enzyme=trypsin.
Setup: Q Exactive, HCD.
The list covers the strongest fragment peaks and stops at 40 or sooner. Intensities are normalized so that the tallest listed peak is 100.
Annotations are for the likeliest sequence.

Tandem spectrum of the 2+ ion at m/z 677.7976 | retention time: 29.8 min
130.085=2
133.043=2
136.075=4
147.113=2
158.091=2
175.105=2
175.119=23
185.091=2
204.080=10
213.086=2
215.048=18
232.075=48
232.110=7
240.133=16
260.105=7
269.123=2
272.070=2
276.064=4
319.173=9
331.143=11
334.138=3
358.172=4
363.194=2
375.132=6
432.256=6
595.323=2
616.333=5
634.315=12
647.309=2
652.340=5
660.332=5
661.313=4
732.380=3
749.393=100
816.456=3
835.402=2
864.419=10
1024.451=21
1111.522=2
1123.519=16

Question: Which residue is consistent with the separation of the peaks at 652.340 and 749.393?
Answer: The distance between the peaks is 97.053, which fits the residue mass of proline (P), 97.053.

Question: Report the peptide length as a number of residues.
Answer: Its length is 12 residues.

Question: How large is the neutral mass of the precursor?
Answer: 1353.581 Da, obtained as 2 × (m/z − 1.00728).

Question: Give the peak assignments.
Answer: {"y1 +R": 175.119, "y3 +GS": 319.173, "y4 +I": 432.256, "y5 +Y": 595.323, "y6 +G": 652.340, "y7 +P": 749.393, "y8 +D": 864.419, "y9 +C(+57.02)": 1024.451, "y10 +V": 1123.519, "b2 +AC(+57.02)": 232.075, "b3 +V": 331.143, "y1-NH3": 158.091, "a2": 204.080, "internal-DP-CO": 185.091, "internal-DP": 213.086, "internal-C(+57.02)V-CO": 232.110, "internal-C(+57.02)V": 260.105, "internal-C(+57.02)D": 276.064, "internal-VC(+57.02)D": 375.132, "immonium C(cam)": 133.043, "immonium Y": 136.075}

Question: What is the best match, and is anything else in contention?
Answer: AC(+57.02)VC(+57.02)DPGYIGSR
P(correct): 99%

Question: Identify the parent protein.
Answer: Laminin subunit beta-1 (Lamb1, P02469), residues 943 to 954.

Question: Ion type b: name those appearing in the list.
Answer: b2 and b3.

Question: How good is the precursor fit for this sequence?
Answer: The m/z should be 677.7976 in theory, so the error is +0.1 ppm.